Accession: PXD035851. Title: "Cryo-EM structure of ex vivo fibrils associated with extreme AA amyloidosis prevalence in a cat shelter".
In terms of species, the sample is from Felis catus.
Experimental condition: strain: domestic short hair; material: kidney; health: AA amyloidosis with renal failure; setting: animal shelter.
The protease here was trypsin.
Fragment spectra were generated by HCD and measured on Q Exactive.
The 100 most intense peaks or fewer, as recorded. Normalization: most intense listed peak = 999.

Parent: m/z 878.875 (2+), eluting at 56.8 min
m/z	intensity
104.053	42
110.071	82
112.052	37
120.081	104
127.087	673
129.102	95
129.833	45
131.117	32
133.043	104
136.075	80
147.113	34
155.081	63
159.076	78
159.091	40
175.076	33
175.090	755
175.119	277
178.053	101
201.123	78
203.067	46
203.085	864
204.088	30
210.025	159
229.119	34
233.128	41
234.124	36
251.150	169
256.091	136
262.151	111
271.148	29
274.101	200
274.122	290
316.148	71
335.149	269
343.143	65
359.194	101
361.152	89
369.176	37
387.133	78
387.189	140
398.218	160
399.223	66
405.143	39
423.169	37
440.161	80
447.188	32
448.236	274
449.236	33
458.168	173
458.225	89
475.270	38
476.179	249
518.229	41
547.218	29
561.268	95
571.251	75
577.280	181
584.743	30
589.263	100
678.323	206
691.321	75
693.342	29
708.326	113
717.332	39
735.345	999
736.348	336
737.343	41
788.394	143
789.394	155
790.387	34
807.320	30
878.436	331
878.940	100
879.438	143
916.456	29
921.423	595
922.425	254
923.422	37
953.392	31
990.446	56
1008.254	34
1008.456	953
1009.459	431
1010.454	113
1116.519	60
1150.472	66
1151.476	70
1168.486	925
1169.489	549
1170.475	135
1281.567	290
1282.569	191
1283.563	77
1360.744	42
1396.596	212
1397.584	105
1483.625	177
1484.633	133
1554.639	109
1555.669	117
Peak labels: 104.05 Imm-M; 133.04 Imm-C(cam); 159.08 int(AS); 159.09 Imm-W; 175.09 a2; 175.12 y1; 201.12 int(DL-CO); 203.07 int(SD); 203.09 b2; 204.09 b2 13C; 229.12 int(DL); 256.09 int(ASD-H2O); 274.10 int(ASD); 274.12 b3; 316.15 int(SDL); 335.15 y2; 343.14 b4-H2O; 361.15 b4; 387.19 int(ASDL); 405.14 int(MASD); 448.24 y3; 449.24 y3 13C; 458.17 b5-H2O; 476.18 b5; 561.27 a6; 571.25 b6-H2O; 577.28 y4; 584.74 y9²⁺; 589.26 b6; 678.32 y5; 717.33 y6-H2O; 735.35 y6; 736.35 y6 13C; 921.42 y7; 922.43 y7 13C; 923.42 y7 13C2; 990.45 y8-H2O; 1008.46 y8; 1009.46 y8 13C; 1010.45 y8 13C2; 1150.47 y9-H2O; 1151.48 y9-H2O 13C; 1168.49 y9; 1169.49 y9 13C; 1281.57 y10; 1282.57 y10 13C; 1283.56 y10 13C2; 1396.60 y11; 1483.63 y12; 1484.63 y12 13C
Possible peptides:
  AMASDLC(+57.02)SWGTELC(+57.02)R - very high
Molecular formula: C71H113N21O25S3; Explained intensity: 72%; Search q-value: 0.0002; Protein: Acyl-coenzyme A oxidase (ACOX2, A0ABI7YSE2); Location: 395-409; Observed mass: 1755.735 Da